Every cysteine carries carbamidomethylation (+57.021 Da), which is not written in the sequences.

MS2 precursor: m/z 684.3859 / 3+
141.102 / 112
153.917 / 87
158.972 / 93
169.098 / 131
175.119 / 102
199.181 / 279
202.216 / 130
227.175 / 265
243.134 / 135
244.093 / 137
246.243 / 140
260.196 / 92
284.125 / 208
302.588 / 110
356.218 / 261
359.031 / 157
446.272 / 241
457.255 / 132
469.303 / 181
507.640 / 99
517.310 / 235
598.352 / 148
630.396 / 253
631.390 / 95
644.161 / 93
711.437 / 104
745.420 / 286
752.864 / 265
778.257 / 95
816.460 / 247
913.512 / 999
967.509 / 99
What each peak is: 175.119 [y1 +R] | 446.272 [y4 +SAL] | 517.310 [y5 +A] | 630.396 [y6 +L] | 745.420 [y7 +D] | 816.460 [y8 +A] | 913.512 [y9 +P] | 457.255 [y9 2+] | 227.175 [b2 +LL] | 356.218 [b3 +E] | 469.303 [b4 +L] | 711.437 [b6 +IE] | 199.181 [a2] | 141.102 [internal AP-CO] | 169.098 [internal AP] | 243.134 [internal LE] | 244.093 [internal NE] | 284.125 [internal PAD]
Proposed sequence: LLELIELNEAPADLASALR 99%
Formula: C91H155N23O30
Mass error: +2.4 ppm
Explained intensity: 72%
From protein: Uncharacterized protein (BN1205_060055, V4ZAT8)
Residues: 163-181

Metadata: The biological source of the sample is Toxoplasma gondii RH. Recorded for this sample: strain: RH TIR1; material: tachyzoites grown in human foreskin fibroblasts; genotype: VMP1 auxin-inducible degron, HA-tagged; treatment: no auxin (IAA); time: 48 h post-infection; extract: anti-HA immunoprecipitate. Proteins were digested with trypsin. Measured on Q Exactive HF (HCD).